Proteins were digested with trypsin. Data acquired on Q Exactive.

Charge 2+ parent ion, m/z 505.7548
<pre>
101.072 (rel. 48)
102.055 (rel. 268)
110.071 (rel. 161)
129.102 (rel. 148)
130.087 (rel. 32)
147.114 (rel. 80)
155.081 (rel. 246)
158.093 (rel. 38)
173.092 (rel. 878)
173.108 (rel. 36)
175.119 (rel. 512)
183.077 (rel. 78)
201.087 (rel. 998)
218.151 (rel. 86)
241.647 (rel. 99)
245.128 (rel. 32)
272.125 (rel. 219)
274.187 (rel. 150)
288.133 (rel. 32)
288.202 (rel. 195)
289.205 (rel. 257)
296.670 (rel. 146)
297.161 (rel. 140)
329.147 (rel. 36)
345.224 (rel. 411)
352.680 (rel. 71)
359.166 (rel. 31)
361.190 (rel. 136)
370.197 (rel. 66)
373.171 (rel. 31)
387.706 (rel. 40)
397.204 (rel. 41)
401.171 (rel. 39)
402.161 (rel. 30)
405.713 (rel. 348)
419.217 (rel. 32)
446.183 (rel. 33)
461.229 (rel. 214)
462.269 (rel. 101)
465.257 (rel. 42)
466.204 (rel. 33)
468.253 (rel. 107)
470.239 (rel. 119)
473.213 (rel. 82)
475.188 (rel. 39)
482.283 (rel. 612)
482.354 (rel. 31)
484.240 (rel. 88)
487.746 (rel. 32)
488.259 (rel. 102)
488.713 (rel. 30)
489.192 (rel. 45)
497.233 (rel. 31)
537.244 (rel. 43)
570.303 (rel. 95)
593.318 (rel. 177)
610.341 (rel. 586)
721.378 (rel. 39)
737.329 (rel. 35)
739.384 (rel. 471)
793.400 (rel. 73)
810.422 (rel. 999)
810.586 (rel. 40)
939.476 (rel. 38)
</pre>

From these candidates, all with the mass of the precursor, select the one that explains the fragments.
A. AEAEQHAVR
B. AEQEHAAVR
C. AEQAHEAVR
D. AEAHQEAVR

Answer A: AEAEQHAVR. A count of matched b and y ions gives 16 for A, 10 for B, 11 for C and 13 for D.

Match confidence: secure, 99%
Peak labels:
- 810.422: y7
- 201.087: b2
- 173.092: a2
- 482.283: y4
- 610.341: y5
- 175.119: y1
- 739.384: y6
- 345.224: y3
- 405.713: y7(2+)
- 102.055: imm(E)
- 272.125: b3
- 461.229: y8-H2O(2+)
- 593.318: y5-NH3
- 110.071: imm(H)
- 274.187: y2
- 297.161: y5-NH3(2+)
- 361.190: y6-H2O(2+)
- 470.239: y8(2+)
- 241.647: y4(2+)
- 183.077: b2-H2O
- 793.400: y7-NH3
- 370.197: y6(2+)
- 101.072: imm(Q)
- 465.257: y4-NH3
- 397.204: y7-NH3(2+)
- 401.171: b4
- 721.378: y6-H2O
- 158.093: y1-NH3
- 939.476: y8
- 329.147: int. AEQ
- 737.329: b7
- 466.204: int. AEQH
- 373.171: a4